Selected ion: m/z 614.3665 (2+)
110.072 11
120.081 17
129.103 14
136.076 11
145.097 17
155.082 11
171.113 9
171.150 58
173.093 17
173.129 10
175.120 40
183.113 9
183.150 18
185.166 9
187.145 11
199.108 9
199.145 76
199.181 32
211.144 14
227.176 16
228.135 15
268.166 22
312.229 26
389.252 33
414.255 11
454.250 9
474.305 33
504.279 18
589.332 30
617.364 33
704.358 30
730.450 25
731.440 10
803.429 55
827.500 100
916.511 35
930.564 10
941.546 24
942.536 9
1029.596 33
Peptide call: VVLLVDDSIVR
Estimated probability: 0.99
PTMs: none | Molecular formula: C55H98N14O17 | Monoisotopic mass: 1226.7234 Da | Error: -4.1 ppm | Share of listed intensity explained: 48% | Bonds covered: 7 of 10 | Protein's organism: Neurospora crassa | Order not fixed by the main ion series: S8-V10
Peak labels:
mz,ion
199.145,b2
171.150,a2
803.429,y7
175.120,y1
916.511,y8
474.305,y4
1029.596,y9
199.181,int LL-CO
589.332,y5
704.358,y6
312.229,b3
227.176,int LL

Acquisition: Sample origin: Neurospora crassa. Sample conditions: strain: FGSC 2489; genotype: wild type; medium: Vogel's salts, pre-grown on 2% sucrose; treatment: D-xylose; dose: 2 mM; time: 2 minute. Cleaved with trypsin. Acquisition instrument: Q Exactive.